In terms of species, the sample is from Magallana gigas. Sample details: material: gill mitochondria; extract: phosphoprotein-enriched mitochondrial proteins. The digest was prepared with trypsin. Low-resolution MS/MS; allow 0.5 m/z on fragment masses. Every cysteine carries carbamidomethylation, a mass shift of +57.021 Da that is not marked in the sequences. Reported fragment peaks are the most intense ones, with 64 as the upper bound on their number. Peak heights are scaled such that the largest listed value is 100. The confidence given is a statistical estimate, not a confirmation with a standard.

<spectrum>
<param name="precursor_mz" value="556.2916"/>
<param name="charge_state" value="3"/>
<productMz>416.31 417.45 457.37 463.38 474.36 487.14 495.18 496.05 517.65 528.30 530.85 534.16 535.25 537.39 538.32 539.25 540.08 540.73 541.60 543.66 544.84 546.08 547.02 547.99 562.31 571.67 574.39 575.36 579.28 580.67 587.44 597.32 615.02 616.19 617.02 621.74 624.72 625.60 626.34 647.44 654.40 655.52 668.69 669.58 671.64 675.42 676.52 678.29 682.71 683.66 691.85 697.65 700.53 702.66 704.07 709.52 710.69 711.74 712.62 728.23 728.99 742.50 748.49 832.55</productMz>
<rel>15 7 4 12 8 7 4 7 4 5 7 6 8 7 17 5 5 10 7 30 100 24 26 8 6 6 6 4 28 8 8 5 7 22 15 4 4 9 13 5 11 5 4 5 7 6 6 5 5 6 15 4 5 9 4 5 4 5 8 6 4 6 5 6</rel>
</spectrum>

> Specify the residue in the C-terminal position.
R (arginine).

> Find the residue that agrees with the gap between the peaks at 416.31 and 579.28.
Measured gap 162.97 versus residue mass 163.06: a match to tyrosine (Y).

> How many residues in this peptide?
Residue count: 14.

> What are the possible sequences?
GNIMYYPQIIEVAR (99%)

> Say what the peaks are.
544.84 (y9++), 579.28 (b5+), 691.85 (y11++), 416.31 (b4+), 626.34 (y10++), 463.38 (y8++), 540.73 (b9++), 702.66 (b12-H2O++), 587.44 (y5+), 474.36 (y4+), 700.53 (y6+)

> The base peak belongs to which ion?
m/z 544.84 is labelled y9++, which refers to the last 9 residues (YPQIIEVAR), charge 2+.

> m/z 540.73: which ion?
The ion b9++ accounts for m/z 540.73: the first 9 residues (GNIMYYPQI), charge 2+.